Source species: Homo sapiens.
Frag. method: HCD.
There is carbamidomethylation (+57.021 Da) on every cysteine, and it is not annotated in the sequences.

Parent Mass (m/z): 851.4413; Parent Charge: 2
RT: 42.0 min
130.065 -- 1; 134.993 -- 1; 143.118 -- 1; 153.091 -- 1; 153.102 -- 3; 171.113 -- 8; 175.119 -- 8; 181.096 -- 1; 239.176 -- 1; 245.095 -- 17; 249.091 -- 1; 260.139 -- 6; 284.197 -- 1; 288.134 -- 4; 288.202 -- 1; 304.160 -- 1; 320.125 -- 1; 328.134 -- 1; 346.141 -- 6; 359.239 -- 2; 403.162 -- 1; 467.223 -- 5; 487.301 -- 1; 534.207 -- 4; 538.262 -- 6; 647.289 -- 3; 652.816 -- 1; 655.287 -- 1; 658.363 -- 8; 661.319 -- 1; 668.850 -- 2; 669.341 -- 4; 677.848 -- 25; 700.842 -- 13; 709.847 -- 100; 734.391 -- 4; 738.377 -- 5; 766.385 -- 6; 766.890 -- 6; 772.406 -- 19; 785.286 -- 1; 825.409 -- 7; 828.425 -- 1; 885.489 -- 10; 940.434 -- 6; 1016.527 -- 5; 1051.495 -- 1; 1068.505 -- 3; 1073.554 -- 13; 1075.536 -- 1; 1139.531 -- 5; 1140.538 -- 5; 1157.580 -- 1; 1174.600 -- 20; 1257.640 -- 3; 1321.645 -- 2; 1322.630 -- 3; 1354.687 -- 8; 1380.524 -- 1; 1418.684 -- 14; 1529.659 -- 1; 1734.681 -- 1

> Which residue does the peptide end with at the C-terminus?
Arginine (R)

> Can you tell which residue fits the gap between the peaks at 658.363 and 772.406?
Measured gap 114.043 versus residue mass 114.043: a match to asparagine (N).

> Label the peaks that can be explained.
y1 = 175.119; y2 = 288.202; y3 = 359.239; y4 = 487.301; y6 = 658.363; y7 = 772.406; y8 = 885.489; y9 = 1016.527; y10 = 1073.554; y11 = 1174.600; y12 = 1321.645; y12^2 = 661.319; y13 = 1418.684; y13^2 = 709.847; y14^2 = 766.385; b2 = 171.113; b3 = 284.197; y11-NH3 = 1157.580; y12-CH4SO = 1257.640; y13-CH4SO = 1354.687; y13-CH4SO^2 = 677.848; y13-H2O^2 = 700.842; y14-CH4SO^2 = 734.391; b2-H2O = 153.102; a2 = 143.118; PM[Oxidation] internal = 245.095; M[Oxidation]T internal = 249.091; PM[Oxidation]T-H2O internal = 328.134; PM[Oxidation]T internal = 346.141; PM[Oxidation]TG internal = 403.162; PM[Oxidation]TGM internal = 534.207; PM[Oxidation]TGMI internal = 647.289; y14^2 isotope = 766.890

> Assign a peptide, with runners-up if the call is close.
VAIPM[Oxidation]TGMINGNQAIR
Assignment confidence: high, 99%
Also possible: none in contention

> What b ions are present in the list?
b2 and b3.